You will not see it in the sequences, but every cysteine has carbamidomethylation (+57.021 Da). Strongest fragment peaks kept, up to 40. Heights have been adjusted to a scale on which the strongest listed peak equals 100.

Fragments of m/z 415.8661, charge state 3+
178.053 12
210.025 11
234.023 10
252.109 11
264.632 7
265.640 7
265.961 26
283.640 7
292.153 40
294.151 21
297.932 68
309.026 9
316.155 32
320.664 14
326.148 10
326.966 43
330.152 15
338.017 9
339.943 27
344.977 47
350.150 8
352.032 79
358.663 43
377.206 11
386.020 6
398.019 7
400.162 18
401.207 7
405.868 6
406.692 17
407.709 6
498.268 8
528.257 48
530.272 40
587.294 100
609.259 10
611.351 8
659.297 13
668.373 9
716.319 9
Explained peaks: 264.632 b4(2+), 265.640 y4(2+), 294.151 y5(2+), 330.152 b5(2+), 350.150 b6-NH3(2+), 358.663 b6(2+), 400.162 y3-NH3, 406.692 b7-NH3(2+), 528.257 b4, 530.272 y4, 587.294 y5, 659.297 b5, 716.319 b6
Putative peptide: VHYQMGLNHF
Estimated confidence: 35%
Alternative assignments: anything else (prob. 65%)
Neutral mass: 1244.576 Da

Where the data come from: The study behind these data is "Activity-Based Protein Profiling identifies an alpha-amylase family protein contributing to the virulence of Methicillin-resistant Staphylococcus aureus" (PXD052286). Sample: Staphylococcus aureus. Proteins were subjected to digestion with trypsin. The instrument in this experiment was LTQ Orbitrap; ions were fragmented by CID.